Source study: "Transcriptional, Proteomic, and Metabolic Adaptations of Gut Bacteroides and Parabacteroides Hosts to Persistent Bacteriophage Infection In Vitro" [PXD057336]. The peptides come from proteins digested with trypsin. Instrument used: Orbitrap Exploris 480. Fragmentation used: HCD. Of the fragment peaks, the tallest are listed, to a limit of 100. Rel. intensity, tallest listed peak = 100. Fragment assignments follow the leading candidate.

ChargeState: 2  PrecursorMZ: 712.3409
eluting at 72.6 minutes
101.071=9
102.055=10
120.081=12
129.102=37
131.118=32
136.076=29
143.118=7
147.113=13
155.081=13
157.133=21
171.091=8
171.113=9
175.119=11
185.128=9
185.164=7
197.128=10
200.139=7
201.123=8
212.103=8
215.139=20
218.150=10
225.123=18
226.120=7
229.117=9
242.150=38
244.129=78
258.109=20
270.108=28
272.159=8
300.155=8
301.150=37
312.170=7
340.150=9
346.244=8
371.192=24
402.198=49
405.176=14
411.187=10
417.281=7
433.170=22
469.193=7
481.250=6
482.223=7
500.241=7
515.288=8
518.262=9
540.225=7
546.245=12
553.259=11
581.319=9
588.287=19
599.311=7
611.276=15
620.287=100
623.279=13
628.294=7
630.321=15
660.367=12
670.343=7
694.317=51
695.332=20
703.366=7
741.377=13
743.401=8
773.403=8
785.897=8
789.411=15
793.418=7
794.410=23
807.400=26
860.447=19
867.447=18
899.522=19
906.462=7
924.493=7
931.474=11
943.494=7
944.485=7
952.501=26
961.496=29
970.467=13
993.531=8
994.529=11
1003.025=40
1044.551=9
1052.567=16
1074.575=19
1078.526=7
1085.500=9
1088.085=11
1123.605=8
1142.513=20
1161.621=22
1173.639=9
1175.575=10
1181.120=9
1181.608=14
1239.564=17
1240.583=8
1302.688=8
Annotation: 175.119 = y1 | 623.279 = y5 | 694.317 = y6 | 807.400 = y7 | 970.467 = y8 | 1085.500 = y9 | 1142.513 = y10 | 1239.564 = y11 | 620.287 = y11^2 | 185.128 = b2 | 630.321 = y6-CH4SO | 743.401 = y7-CH4SO | 906.462 = y8-CH4SO | 588.287 = y11-CH4SO^2 | 611.276 = y11-H2O^2 | 157.133 = a2 | 270.108 = PGD internal | 433.170 = PGDY internal | 102.055 = Imm-E | 136.076 = Imm-Y
Candidate: ALPGDYIATM(ox)EAR
Confidence: strong, 90%
Next best: nothing close
Modifications: oxidation on M10; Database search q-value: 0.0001; Neutral mass: 1422.667 Da; Residues the ladder does not order: A1-L2, T9-A12
Likely co-fragmented peptide: IQELDAAVTGLSTDKEVLTAENEAKAK, charge 4, m/z 711.88; its peaks: 147.113 = y1 | 218.150 = y2 | 242.150 = b2 | 346.244 = y3 | 371.192 = b3 | 417.281 = y4 | 660.367 = y6 | 670.343 = b6 | 741.377 = b7 | 789.411 = y7 | 860.447 = y8 | 961.496 = y9 | 1074.575 = y10 | 1173.639 = y11 | 1302.688 = y12